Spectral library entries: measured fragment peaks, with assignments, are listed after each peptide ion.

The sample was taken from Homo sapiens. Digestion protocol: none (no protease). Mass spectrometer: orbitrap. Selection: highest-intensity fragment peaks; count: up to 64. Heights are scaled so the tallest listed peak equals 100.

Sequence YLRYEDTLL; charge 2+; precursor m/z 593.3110
110.071 8
115.087 4
120.081 16
129.102 11
132.102 14 y1
133.086 6
136.076 35 immonium Y
147.113 3
157.108 3
166.086 5
173.128 5
181.061 7
182.081 8
187.108 3
187.144 3
199.071 4 int(DT-H2O)
201.123 8
203.080 4
217.082 19 int(DT)
226.118 4
228.135 3
239.103 3
245.077 8
245.186 4 y2
249.160 7 a2
253.166 5
277.155 3 b2
294.181 8
300.192 5
317.176 3
329.101 4
360.103 9
382.136 9
393.249 6
408.289 3
416.230 3 b3-NH3
426.301 7
433.256 8 b3
469.208 2
495.219 14
608.304 9
613.310 5
647.277 2
677.325 5
697.366 4 a5
725.360 10 b5
726.393 6
728.357 3
742.388 4
760.362 4
768.403 10
793.420 4
825.458 7
840.388 100 b6
897.404 15
913.442 18 a7
923.424 37 b7-H2O
940.488 9
941.432 34 b7
982.495 4
1026.525 21 a8
1037.536 11
1054.519 4 b8
1179.639 3
Posterior probability: 99%

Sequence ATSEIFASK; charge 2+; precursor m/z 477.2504
110.060 2
110.071 2
116.071 1
120.081 8 immonium F
127.087 3
129.102 6 y1-H2O
131.070 2
134.089 36
136.076 3
145.097 7 a2
147.113 1 y1
155.081 4 b2-H2O
161.092 1
166.086 5
173.092 4 b2
178.115 13
184.073 1
189.087 2
199.072 1
199.108 1
203.080 4
207.113 1
215.139 1
217.082 4
219.113 1
221.138 1
227.027 4
227.038 1
234.145 5 y2
243.134 1
259.164 1
265.165 100
305.182 4 y3
306.145 1
330.166 3
332.197 1
349.185 2
351.192 1
353.217 21
354.661 1
372.231 1
383.155 1
416.256 1
431.261 2
443.275 2
449.004 2
452.251 5 y4
460.284 6
492.948 1
495.832 1
533.711 1
565.334 3 y5
694.378 1 y6
781.408 6 y7
959.067 1
Posterior probability: 99%

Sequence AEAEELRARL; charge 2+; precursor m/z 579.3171
110.071 4
112.087 2 immonium R-NH3
120.081 2
129.102 15
132.102 2 y1
133.086 3
136.076 7
155.081 3
159.113 4
173.092 15 a2
173.128 2
175.119 2
197.104 2
201.087 19 b2
201.123 1
203.081 3
258.175 3
260.198 2
272.124 4 b3
314.716 3 y5++
330.130 2 int(EAE)
344.240 2
359.240 3 y3
466.228 1
496.278 3
496.771 3
498.316 5 y4-NH3
505.257 2 b9-NH3++
513.770 3 b9++
530.211 1 b5
538.309 2
548.801 2
557.807 3
560.267 1
561.799 2
611.398 6 y5-NH3
627.357 2
644.383 3
713.388 1
740.442 8 y6-NH3
756.400 3
757.467 5 y6
785.342 5
799.397 2 b7
827.436 6
844.463 15
853.406 1 b8-NH3
869.482 7 y7-NH3
870.433 8 b8
898.427 3
940.521 14 y8-NH3
957.550 15 y8
973.519 3
1029.525 10
1044.542 100
1051.552 1
1069.565 2 y9-NH3
1116.635 1
1117.610 2
1121.588 5
1138.616 20
1140.602 5
1157.627 71 parent
1179.453 2
Posterior probability: 99%

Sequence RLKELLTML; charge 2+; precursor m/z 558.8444
110.071 32
120.081 100
129.102 22
132.081 13
132.102 43 y1
136.076 45
157.097 16
159.092 38
166.086 18
170.060 22
183.113 7
197.128 7
199.180 8
200.143 8
203.081 7
203.139 7
205.101 26
215.139 15
227.033 11
227.176 8
231.098 7
233.096 12
233.165 32
237.135 7
243.134 14
253.094 11
255.150 14
259.123 10
261.160 8
263.142 17 y2
272.176 22
283.145 7
339.718 10
352.161 34
357.237 12
362.230 6
418.770 15 b7-H2O++
437.779 9
451.230 9
455.298 10
465.245 8
523.165 7
527.330 20 b4
564.315 6
606.303 19
612.420 24 a5
634.298 18
640.414 36 b5
651.325 11
723.450 13
725.504 85 a6
741.461 20
743.457 7
753.498 29 b6
791.512 11
810.514 6
826.552 47 a7
836.537 32 b7-H2O
854.547 20 b7
856.543 8
872.503 7
891.577 21
957.591 9 a8
985.584 10 b8
Posterior probability: 99%

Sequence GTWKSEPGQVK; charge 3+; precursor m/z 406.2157
110.071 13
113.071 38
120.081 5
129.102 100 y1-H2O
130.086 22 y1-NH3
132.081 7
136.062 7
136.076 5
141.066 8 b2-H2O
147.113 27 y1
155.081 6
158.060 4
159.076 22 b2
159.092 58 immonium W
169.134 4
170.060 23
180.113 4
186.087 12
187.144 12
203.081 4
215.139 9
227.034 8
230.150 5
240.134 12
246.181 13 y2
248.161 14
259.122 10
261.155 53
270.161 10
283.140 45 int(PGQ)
298.155 22
313.159 4
315.181 8
322.164 4
327.146 5 b3-H2O
341.218 4
354.213 8
357.214 9 y3-NH3
361.245 5
382.208 13 int(PGQV)
393.250 4
402.214 5 int(WKS)
409.280 6
431.261 33 y4
464.794 11
474.329 6
503.263 5 int(TWKS)
509.284 7
528.314 95 y5
568.347 6
639.345 8 y6-H2O
671.317 4 b6-H2O
671.447 4
689.328 6 b6
689.455 12
726.378 5 y7-H2O
744.388 28 y7
767.400 5
817.550 5
872.486 16 y8
946.596 6
1013.548 5
1059.680 8
1179.756 4
Posterior probability: 99%